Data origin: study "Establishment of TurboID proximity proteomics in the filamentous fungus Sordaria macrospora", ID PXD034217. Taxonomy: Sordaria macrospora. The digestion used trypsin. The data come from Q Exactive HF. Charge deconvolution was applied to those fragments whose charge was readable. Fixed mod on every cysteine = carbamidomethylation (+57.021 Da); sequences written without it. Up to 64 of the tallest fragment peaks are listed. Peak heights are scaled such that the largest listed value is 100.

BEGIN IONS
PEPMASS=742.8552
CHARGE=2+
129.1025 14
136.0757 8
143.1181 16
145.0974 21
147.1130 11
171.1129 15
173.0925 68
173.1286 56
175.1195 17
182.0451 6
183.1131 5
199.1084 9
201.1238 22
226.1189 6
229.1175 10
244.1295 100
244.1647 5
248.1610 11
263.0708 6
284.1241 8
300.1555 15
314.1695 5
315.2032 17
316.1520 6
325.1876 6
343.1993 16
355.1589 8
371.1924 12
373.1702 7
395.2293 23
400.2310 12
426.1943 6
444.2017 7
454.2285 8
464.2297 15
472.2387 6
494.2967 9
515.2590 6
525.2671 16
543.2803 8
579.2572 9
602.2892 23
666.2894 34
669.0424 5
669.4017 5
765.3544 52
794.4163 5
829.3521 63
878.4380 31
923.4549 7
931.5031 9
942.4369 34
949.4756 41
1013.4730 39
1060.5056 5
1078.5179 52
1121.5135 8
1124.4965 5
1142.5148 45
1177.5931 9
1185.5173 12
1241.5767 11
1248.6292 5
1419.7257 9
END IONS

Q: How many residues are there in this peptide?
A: Its length is 14 residues.

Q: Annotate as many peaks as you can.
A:
y1 175.1195
y4 464.2297
y5 579.2572
y6 666.2894
y7 829.3521
y8 942.4369
y9 1013.4730
y10 1142.5148
y11 1241.5767
b2 173.0925
b3 244.1295
b4 343.1993
b5 472.2387
b6 543.2803
y4-CH4SO 400.2310
y5-CH4SO 515.2590
y6-CH4SO 602.2892
y7-CH4SO 765.3544
y8-CH4SO 878.4380
y9-CH4SO 949.4756
y10-CH4SO 1078.5179
y10-H2O 1124.4965
y11-CH4SO 1177.5931
y12-CH4SO 1248.6292
b3-H2O 226.1189
b4-H2O 325.1876
b5-H2O 454.2285
b6-H2O 525.2671
a2 145.0974
a4 315.2032
internal AV-CO 143.1181
internal AV 171.1129
internal VE-CO 201.1238
internal VE 229.1175
internal DM[Oxidation] 263.0708
internal AVE 300.1555
internal EAL 314.1695
internal AAVE 371.1924
imm Y 136.0757

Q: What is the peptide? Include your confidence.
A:
- TAAVEALYSDM[Oxidation]AAR	very strong, 99%